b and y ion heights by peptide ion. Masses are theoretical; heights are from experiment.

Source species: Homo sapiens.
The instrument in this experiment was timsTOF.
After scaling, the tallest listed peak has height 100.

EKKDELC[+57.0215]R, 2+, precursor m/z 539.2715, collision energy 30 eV
258.145=50 <b2>
335.150=58 <y2>
448.234=53 <y3>
501.267=31 <b4>
577.276=38 <y4>
692.303=46 <y5>
743.393=28 <b6>
820.398=100 <y6>

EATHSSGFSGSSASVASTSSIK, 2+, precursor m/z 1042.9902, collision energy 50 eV
439.194=64 <b4>
526.226=52 <b5>
613.258=62 <b6>
622.341=84 <y6>
693.378=83 <y7>
792.446=73 <y8>
817.348=83 <b8>
904.380=27 <b9>
950.515=100 <y10>
961.401=72 <b10>
1181.601=68 <y13>

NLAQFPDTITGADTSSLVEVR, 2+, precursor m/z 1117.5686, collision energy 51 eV
274.187=89 <y2>
299.171=53 <b3>
403.230=80 <y3>
427.230=97 <b4>
574.298=100 <b5>
890.494=83 <y8>
1000.510=45 <b9>
1076.558=32 <y10>
1101.557=37 <b10>
1133.580=10 <y11>
1234.627=75 <y12>
1347.711=26 <y13>